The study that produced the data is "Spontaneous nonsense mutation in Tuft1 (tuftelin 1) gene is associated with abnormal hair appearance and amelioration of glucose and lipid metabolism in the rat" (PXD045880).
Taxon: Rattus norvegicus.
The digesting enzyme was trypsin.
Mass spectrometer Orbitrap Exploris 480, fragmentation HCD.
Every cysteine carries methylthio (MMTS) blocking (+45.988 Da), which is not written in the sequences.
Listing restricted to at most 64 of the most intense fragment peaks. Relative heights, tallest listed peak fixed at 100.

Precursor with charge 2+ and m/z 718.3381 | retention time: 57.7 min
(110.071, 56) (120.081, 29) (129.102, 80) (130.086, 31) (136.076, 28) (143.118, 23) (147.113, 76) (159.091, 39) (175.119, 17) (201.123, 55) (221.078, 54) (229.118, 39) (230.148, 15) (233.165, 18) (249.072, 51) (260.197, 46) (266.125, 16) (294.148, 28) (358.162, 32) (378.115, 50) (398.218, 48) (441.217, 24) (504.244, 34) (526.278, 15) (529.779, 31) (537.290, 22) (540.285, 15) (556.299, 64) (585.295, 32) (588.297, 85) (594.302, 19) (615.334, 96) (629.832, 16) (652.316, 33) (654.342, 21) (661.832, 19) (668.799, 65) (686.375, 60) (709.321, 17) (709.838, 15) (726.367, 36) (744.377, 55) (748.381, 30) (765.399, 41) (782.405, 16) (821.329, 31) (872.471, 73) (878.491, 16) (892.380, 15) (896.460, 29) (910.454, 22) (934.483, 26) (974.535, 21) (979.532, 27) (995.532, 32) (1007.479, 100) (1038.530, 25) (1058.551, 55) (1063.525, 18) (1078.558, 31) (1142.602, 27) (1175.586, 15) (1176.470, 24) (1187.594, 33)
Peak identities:
ion	m/z
y1	147.113
y2	260.197
y5	615.334
y6	744.377
y7	872.471
y8	1058.551
y8^2	529.779
y9	1187.594
y9^2	594.302
y10^2	668.799
b2	249.072
b3	378.115
b6	821.329
b9	1176.470
y1-H2O	129.102
y1-NH3	130.086
y6-H2O	726.367
y9-H2O^2	585.295
a2	221.078
p-H2O^2	709.321
imm(W)	159.091
Proposed peptides: {"VCEWKEPEELK": "firm, 99%"}
Modifications: only the fixed ones
Elemental formula: C63H98N14O20S2
Theoretical neutral mass: 1434.6523 Da
Precursor mass error: +6.5 ppm
Matched intensity: 43%
Backbone bonds with an ion: 8 of 10
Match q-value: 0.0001
Likely interfering peptide: IFHQQLEVFM[+15.9949]K (2+, m/z 718.38): y2 294.148, b3 398.218, y3 441.217, b4 526.278, y4 540.285, b7 896.460, b8 995.532, y8 1038.530, b9 1142.602, y9 1175.586